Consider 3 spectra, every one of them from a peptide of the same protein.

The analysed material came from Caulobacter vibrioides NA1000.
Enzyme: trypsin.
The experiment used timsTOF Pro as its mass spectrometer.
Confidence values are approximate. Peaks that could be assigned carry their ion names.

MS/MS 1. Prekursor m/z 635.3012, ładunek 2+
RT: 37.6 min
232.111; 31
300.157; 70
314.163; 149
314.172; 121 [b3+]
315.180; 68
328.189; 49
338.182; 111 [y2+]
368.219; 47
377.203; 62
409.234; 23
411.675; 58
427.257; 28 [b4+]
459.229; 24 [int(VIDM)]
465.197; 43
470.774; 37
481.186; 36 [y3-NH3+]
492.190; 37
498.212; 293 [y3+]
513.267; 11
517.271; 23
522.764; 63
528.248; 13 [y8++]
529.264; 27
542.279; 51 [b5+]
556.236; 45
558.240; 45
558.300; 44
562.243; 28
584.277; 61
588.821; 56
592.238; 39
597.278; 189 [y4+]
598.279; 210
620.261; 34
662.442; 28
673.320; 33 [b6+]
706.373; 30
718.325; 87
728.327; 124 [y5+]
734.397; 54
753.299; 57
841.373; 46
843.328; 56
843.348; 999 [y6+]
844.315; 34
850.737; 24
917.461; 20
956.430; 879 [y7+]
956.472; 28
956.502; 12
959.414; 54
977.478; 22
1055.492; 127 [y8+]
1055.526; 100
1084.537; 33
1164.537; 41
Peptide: DVVIDMVC[Carbamidomethyl]YR, probability 0.99

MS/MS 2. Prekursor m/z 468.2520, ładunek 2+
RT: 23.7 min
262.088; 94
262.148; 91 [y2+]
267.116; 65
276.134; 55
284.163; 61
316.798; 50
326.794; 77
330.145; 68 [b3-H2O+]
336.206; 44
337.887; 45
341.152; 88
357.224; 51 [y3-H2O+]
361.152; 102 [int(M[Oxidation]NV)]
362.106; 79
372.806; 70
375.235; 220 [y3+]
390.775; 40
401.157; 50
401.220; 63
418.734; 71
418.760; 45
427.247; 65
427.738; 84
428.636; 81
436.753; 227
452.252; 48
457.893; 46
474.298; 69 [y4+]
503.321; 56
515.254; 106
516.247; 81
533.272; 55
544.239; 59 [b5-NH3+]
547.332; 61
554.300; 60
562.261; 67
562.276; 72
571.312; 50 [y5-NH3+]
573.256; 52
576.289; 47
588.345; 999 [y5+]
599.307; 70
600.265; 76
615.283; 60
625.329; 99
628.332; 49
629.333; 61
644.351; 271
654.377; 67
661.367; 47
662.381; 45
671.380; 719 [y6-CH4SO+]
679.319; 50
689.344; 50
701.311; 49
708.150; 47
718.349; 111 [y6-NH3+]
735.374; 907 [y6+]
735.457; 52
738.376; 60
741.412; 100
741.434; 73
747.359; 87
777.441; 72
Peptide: SLM[Oxidation]NVLSR, probability 0.99

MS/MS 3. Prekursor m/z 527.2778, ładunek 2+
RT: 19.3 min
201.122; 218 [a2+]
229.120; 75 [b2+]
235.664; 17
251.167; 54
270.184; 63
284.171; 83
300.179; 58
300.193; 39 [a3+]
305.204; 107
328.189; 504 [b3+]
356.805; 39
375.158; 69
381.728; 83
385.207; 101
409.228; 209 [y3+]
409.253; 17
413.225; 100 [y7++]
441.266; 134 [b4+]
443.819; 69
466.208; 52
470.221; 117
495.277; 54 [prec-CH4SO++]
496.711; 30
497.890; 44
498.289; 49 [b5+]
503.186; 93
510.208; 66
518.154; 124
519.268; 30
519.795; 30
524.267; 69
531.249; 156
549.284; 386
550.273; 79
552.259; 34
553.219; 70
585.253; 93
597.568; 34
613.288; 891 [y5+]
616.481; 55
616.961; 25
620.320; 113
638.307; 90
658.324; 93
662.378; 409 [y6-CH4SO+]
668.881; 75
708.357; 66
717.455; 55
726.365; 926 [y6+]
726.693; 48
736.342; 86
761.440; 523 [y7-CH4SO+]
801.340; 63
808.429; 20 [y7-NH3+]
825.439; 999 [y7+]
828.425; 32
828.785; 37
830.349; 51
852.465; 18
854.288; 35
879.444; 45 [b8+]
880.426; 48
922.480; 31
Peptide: DIVLGM[Oxidation]PHR, probability 0.99

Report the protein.
2-oxoglutarate dehydrogenase E1 component (sucA, A0A0H3C4B5).

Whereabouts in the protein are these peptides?
DIVLGMPHR (286-294), DVVIDMVCYR (486-495), SLMNVLSR (908-915).

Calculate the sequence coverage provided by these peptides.
Of 987 residues, they cover 27 (3%).